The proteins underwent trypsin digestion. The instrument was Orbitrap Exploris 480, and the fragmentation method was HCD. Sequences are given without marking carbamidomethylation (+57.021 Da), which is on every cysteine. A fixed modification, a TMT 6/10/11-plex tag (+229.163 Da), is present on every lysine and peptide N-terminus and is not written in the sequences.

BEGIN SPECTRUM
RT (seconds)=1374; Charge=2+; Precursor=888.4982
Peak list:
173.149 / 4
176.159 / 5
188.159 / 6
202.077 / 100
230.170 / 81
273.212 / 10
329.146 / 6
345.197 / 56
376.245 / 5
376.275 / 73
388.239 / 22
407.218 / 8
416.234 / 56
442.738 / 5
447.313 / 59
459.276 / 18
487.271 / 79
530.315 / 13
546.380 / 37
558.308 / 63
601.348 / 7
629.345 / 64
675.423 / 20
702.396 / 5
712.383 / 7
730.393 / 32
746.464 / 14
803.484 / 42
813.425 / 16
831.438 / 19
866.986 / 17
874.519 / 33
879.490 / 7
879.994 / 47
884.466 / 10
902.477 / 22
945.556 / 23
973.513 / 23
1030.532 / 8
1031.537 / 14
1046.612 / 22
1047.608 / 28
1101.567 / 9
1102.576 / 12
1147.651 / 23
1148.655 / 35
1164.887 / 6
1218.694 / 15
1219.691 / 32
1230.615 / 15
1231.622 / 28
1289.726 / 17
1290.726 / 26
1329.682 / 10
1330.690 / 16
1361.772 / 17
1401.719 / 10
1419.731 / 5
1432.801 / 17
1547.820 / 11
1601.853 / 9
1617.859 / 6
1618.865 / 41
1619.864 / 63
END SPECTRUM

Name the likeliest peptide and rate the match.
DAAAATTAAGAEVAK 99%

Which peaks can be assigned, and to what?
230.170 = cleaved tag; 329.146 = int AGAE; 345.197 = b1; 376.275 = y1; 388.239 = a2; 416.234 = b2; 447.313 = y2; 459.276 = a3; 487.271 = b3; 530.315 = a4; 546.380 = y3; 558.308 = b4; 601.348 = a5; 629.345 = b5; 675.423 = y4; 702.396 = a6; 712.383 = b6-18; 730.393 = b6; 746.464 = y5; 803.484 = y6; 813.425 = b7-18; 831.438 = b7; 874.519 = y7; 879.490 = precursor-18^2+; 884.466 = b8-18; 902.477 = b8; 945.556 = y8; 973.513 = b9; 1030.532 = b10; 1046.612 = y9; 1047.608 = y9 13C; 1101.567 = b11; 1147.651 = y10; 1218.694 = y11; 1230.615 = b12; 1289.726 = y12; 1290.726 = y12 13C; 1329.682 = b13; 1330.690 = b13 13C

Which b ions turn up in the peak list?
b1, b2, b3, b4, b5, b6, b7, b8, b9, b10, b11, b12 and b13.

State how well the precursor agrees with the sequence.
The calculated value is m/z 888.4988, and the resulting error is -0.7 ppm.